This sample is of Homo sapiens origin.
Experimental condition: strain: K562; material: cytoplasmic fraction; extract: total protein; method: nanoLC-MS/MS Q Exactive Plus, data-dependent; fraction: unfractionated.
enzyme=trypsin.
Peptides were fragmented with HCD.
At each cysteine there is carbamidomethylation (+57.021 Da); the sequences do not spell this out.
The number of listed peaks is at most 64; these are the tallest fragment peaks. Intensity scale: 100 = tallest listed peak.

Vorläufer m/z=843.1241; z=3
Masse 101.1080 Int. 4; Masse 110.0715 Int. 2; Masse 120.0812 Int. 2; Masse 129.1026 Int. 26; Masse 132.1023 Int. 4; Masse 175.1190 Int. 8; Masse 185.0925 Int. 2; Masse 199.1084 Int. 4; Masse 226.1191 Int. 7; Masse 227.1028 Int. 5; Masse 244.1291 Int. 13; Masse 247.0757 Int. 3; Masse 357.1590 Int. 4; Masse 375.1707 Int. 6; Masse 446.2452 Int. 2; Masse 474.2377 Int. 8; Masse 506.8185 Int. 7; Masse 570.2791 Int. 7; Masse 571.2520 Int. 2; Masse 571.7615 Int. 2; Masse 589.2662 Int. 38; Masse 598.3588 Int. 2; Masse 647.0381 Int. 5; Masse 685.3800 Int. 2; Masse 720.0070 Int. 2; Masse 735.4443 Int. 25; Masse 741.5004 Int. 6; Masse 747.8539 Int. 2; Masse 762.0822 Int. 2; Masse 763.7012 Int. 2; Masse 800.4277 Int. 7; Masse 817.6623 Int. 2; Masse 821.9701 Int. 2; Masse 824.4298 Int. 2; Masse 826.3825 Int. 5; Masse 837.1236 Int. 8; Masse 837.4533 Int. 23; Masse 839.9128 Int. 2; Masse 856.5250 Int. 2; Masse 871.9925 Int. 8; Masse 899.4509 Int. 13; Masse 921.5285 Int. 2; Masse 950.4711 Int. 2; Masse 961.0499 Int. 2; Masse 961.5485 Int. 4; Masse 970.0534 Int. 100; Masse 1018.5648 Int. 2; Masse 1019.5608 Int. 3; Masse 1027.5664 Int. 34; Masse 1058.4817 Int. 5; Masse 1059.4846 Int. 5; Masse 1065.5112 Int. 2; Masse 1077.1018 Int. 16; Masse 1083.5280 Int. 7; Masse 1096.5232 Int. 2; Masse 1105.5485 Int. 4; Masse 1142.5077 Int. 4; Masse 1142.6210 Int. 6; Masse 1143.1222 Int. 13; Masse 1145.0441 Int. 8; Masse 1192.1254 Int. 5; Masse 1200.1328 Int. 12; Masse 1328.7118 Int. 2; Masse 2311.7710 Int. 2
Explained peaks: {"a_1": 101.1080, "y_1": 175.1190, "b_2-H2O": 226.1191, "b_2-NH3": 227.1028, "b_2": 244.1291, "DM internal": 247.0757, "b_3-H2O": 357.1590, "b_3": 375.1707, "a_4": 446.2452, "b_4": 474.2377, "y_8(2+)": 506.8185, "b_5-H2O": 571.2520, "b_5": 589.2662, "y_12(2+)": 735.4443, "y_6": 741.5004, "y_20(3+)": 762.0822, "y_21(3+)": 800.4277, "parent-H2O(3+)": 837.1236, "parent-NH3(3+)": 837.4533, "y_7": 856.5250, "y_15(2+)": 871.9925, "y_16(2+)": 921.5285, "b_17(2+)": 950.4711, "y_17-H2O(2+)": 961.0499, "y_17-NH3(2+)": 961.5485, "y_17(2+)": 970.0534, "y_18-H2O(2+)": 1018.5648, "y_18(2+)": 1027.5664, "b_10": 1058.4817, "b_10 isotope": 1059.4846, "y_19(2+)": 1077.1018, "y_20(2+)": 1142.6210, "y_20(2+) isotope": 1143.1222, "y_21(2+)": 1200.1328}
Candidate sequences:
  KDMVDPVTGDKLTDRDIIVLQR, very high
Modifications: none | Formula: C108H187N31O36S | Monoisotopic mass: 2526.3476 Da | Precursor error: +1.1 ppm | Share of listed intensity explained: 76% | Source protein: Nitric oxide synthase-interacting protein (NOSIP, Q9Y314) | Location: 257-278 | Order taken from the database: T8-D10, K11-D14, I18-Q21